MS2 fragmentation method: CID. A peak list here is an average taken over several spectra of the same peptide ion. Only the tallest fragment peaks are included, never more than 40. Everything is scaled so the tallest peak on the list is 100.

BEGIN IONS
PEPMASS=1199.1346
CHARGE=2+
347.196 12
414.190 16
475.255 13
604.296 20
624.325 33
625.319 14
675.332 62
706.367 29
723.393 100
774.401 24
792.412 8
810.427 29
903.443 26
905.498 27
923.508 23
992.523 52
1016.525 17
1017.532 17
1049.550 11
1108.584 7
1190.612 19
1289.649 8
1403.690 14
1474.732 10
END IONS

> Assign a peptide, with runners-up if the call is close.
DALNPLVSLANSSVIEVAEQATR
Match confidence: 0.99
Could also be: n/a

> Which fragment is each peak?
347.20: y3; 414.19: b4; 475.26: y4; 604.30: y5; 624.33: b6; 625.32: b6 iso1; 675.33: y6; 706.37: b7-NH3; 723.39: b7; 774.40: y7; 792.41: b8-H2O; 810.43: b8; 903.44: y8; 905.50: b9-H2O; 923.51: b9; 992.52: y19^2; 1016.53: y9; 1017.53: y9 iso1; 1049.55: y20^2; 1108.58: b11; 1190.61: precursor-NH3^2; 1289.65: y12; 1403.69: y13; 1474.73: y14

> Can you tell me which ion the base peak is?
m/z 723.393 is labelled b7, which refers to the first 7 residues (DALNPLV), charge 1+.

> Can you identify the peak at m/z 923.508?
The peak at m/z 923.508 is the ion b9, which here means the first 9 residues (DALNPLVSL), charge 1+.